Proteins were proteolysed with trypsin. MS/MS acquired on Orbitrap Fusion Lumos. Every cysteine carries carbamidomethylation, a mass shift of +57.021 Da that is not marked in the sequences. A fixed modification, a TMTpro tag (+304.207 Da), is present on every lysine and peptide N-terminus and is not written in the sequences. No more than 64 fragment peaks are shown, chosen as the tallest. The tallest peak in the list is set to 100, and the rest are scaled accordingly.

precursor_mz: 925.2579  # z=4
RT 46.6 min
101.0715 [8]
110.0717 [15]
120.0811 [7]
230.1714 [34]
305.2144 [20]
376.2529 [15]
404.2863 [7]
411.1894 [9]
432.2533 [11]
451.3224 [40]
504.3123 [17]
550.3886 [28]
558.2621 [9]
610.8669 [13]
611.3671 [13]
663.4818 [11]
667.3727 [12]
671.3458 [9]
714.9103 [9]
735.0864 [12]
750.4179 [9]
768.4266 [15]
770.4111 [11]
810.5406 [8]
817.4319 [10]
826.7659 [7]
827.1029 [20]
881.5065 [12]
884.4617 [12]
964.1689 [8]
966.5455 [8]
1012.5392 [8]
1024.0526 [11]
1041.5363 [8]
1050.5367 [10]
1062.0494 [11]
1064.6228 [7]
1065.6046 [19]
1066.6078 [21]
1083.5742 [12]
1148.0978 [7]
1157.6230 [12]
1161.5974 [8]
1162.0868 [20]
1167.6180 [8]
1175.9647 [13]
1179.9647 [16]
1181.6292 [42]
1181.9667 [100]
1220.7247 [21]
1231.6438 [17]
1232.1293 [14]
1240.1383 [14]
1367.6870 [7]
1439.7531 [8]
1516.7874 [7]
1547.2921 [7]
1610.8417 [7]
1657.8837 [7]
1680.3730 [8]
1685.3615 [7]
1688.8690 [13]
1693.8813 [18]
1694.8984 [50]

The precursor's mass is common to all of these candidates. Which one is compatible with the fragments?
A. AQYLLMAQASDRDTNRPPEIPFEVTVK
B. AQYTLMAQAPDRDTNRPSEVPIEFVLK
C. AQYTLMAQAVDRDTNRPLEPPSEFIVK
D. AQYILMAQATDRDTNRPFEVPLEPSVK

C fits best.

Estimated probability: 99%
Explained peaks: 101.0715 is immonium Q; 120.0811 is immonium F; 305.2144 is intact tag; 376.2529 is b1; 411.1894 is EPPS internal; 451.3224 is y1; 504.3123 is b2; 550.3886 is y2; 558.2621 is PPSEF internal; 610.8669 is y8^2; 611.3671 is y8^2+i; 663.4818 is y3; 667.3727 is b3; 671.3458 is PPSEFI internal; 750.4179 is b4-H2O; 768.4266 is b4; 810.5406 is y4; 826.7659 is b19^3; 827.1029 is b19^3+i; 881.5065 is b5; 884.4617 is b13^2; 1012.5392 is b6; 1083.5742 is b7; 1220.7247 is y8